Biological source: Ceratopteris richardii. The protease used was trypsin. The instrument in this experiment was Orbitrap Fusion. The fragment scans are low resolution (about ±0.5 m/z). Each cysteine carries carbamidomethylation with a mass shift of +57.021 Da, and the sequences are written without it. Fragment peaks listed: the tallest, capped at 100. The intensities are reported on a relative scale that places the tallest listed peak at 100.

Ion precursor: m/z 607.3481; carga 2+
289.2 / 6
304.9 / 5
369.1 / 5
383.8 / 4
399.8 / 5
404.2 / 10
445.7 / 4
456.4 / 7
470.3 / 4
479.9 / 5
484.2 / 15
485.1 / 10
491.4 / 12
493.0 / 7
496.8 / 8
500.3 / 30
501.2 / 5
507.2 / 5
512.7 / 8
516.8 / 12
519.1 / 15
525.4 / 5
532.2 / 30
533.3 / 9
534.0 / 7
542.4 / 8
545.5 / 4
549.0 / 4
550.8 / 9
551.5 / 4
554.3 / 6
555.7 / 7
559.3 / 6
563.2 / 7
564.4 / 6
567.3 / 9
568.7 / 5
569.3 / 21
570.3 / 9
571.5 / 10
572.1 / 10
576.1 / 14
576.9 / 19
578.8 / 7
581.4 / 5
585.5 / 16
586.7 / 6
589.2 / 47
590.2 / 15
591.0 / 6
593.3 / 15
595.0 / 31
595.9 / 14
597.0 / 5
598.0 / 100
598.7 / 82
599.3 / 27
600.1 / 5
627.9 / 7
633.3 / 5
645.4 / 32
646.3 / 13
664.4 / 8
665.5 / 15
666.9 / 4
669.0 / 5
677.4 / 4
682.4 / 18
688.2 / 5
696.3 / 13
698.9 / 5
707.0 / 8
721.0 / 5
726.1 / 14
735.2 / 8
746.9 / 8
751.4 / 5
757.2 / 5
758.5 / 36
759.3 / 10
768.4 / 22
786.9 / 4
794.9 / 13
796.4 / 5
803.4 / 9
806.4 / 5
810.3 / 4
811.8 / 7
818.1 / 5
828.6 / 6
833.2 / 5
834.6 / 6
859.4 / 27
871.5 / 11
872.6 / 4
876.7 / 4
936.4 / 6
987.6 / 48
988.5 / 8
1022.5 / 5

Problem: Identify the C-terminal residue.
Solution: Arginine, symbol R.

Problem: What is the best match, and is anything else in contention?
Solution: LTQLLIQDNR (99%)

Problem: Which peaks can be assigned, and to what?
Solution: 289.2 y2, 404.2 y3, 456.4 b4, 500.3 y8 2+, 532.2 y4, 533.3 y4 iso1, 550.8 y9 2+, 569.3 b5, 570.3 b5 iso1, 598.0 p-H2O 2+, 645.4 y5, 646.3 y5 iso1, 664.4 b6-H2O, 665.5 b6-NH3, 682.4 b6, 758.5 y6, 759.3 y6 iso1, 871.5 y7, 872.6 y7 iso1, 1022.5 b9-NH3

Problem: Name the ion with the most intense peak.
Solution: m/z 598.0: p-H2O 2+, the whole peptide after loss of water.

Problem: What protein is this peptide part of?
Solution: 3-hydroxyacyl-CoA dehydrogenase (KP509_04G080700, A0A8T2V124), residues 560 to 569.

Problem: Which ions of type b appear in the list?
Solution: b4, b5 and b6.

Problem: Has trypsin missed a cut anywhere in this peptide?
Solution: None present.